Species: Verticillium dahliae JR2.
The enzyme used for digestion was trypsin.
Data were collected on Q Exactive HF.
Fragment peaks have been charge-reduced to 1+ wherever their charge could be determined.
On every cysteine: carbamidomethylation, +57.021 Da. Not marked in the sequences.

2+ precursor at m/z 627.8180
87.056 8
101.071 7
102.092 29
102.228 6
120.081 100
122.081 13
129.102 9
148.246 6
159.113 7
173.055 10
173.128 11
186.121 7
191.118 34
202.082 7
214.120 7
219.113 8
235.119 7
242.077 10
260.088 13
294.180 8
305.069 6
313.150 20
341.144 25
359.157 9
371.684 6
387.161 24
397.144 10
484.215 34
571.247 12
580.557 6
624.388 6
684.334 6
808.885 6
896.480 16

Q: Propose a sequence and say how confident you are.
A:
1. GDSVVLISPHGSS - confident

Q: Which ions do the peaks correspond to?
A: 387.161 y4 | 484.215 y5 | 571.247 y6 | 684.334 y7 | 896.480 y9 | 173.055 b2 | 260.088 b3 | 359.157 b4 | 242.077 b3-H2O | 341.144 b4-H2O

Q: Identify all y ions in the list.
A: y4, y5, y6, y7 and y9.

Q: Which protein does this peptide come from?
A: LSM complex subunit LSM3 (LSM3, A0A2J8FDY3), residues 84 to 96.